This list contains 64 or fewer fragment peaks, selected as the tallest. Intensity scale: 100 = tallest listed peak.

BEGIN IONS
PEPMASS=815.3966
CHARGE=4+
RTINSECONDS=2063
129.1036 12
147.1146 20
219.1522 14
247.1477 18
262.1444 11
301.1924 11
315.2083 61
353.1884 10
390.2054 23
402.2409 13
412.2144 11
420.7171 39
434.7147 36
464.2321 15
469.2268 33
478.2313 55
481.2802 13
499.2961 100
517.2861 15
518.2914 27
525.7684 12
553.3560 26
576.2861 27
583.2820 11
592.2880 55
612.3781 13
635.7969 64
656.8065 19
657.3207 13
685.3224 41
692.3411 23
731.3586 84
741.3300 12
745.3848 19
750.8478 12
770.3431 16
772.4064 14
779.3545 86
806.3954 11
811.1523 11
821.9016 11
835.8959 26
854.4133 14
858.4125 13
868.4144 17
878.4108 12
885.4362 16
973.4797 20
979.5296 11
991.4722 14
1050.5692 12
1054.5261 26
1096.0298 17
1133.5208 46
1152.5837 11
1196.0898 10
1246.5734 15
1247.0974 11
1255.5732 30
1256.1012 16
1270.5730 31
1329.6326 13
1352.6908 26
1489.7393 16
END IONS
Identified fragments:
- 147.11: y1 +K
- 315.21: y3 +PA
- 402.24: y4 +S
- 499.30: y5 +P
- 612.38: y6 +I
- 979.53: y9 +TEH
- 1050.57: y10 +A
- 1352.69: y13 +SNT
- 1489.74: y14 +H
- 745.38: y14(2+)
- 1096.03: y21(2+)
- 1152.58: y22(2+) +L
- 1196.09: y23(2+) +S
- 731.36: b6
- 868.41: b7 +H
- 434.71: b7(2+)
- 478.23: b8(2+) +S
- 592.29: b10(2+) +LD
- 656.81: b11(2+) +E
- 685.32: b12(2+) +G
- 750.85: b13(2+) +M
- 779.35: b14(2+) +G
- 835.90: b15(2+) +L
- 885.44: b16(2+) +V
- 1255.57: b23(2+)
- 129.10: y1-H2O
- 481.28: y5-H2O
- 517.29: y10-NH3(2+)
- 1256.10: y24-NH3(2+)
- 469.23: b8-H2O(2+)
- 525.77: b9-H2O(2+)
- 583.28: b10-H2O(2+)
- 770.34: b14-H2O(2+)
- 1246.57: b23-H2O(2+)
- 1247.10: b23-NH3(2+)
- 811.15: precursor-NH3(4+)
- 353.19: internal PSPA
Match: RPFTNDHSLDEGMGLVHSNTATEHIPSPAK, confident, 99%
Mods: none | Molecular formula: C139H216N42O47S | Monoisotopic mass: 3257.5524 Da | Intensity explained: 64% | Backbone bonds with an ion: 20 of 29 | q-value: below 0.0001 | Protein: Hydroxymethylglutaryl-CoA synthase, cytoplasmic (Hmgcs1, Q8JZK9) | Location: 469-498 | Organism: Mus musculus | Neutral mass: 3257.557 Da | Residues the ladder does not order: R1-D6, S18-T20, T22-E23, P28-A29

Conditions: Sample source (organism): Mus musculus. The study asks how amino acids regulate ammonia removal and shows that SIRT4 removes lysine carbamylation from ornithine transcarbamylase (OTC K307) to inactivate it. These two runs are carbamyl-lysine-enriched peptide analyses of mouse liver, used to screen for carbamylated proteins. Conditions of this sample: material: liver; extract: carbamyl-lysine peptide immunoenrichment. Digestion: trypsin. MS instrument: Orbitrap Fusion Lumos | fragmentation: HCD.